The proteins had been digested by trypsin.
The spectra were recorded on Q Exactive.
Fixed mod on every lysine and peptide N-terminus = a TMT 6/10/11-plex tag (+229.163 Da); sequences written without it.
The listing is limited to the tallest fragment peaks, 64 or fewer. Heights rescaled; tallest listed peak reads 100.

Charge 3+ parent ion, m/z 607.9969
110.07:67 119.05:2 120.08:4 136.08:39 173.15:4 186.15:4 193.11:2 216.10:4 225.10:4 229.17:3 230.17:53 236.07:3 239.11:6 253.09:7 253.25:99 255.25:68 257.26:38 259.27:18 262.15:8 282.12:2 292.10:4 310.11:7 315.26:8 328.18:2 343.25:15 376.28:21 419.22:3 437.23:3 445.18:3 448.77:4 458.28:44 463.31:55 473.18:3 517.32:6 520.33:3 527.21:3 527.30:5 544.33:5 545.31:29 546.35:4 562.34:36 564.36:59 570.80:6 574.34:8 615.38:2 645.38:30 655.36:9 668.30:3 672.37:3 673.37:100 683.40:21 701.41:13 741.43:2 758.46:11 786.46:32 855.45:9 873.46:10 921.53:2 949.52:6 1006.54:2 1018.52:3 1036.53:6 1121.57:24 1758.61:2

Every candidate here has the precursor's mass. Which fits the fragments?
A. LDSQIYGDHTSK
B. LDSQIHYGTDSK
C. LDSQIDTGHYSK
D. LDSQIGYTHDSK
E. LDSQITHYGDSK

Answer: A
Matched b and y ion counts: 15 for A, 8 for B, 8 for C, 9 for D and 8 for E.

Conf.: high
What each peak is: {"110.07": "Imm-H", "136.08": "Imm-Y", "216.10": "internal SQ", "225.10": "internal DH-CO", "230.17": "intact tag", "239.11": "internal HT", "253.09": "internal DH", "310.11": "internal GDH", "315.26": "a1", "343.25": "b1", "376.28": "y1", "437.23": "y6++", "458.28": "b2", "463.31": "y2", "473.18": "internal YGDH", "517.32": "a3", "527.30": "b3-H2O", "545.31": "b3", "546.35": "y3-H2O", "564.36": "y3", "645.38": "a4", "655.36": "b4-H2O", "673.37": "b4", "683.40": "y4-H2O", "701.41": "y4", "758.46": "a5", "786.46": "b5", "855.45": "y6-H2O", "873.46": "y6", "921.53": "a6", "949.52": "b6", "1006.54": "b7", "1018.52": "y7-H2O", "1036.53": "y7", "1121.57": "b8"}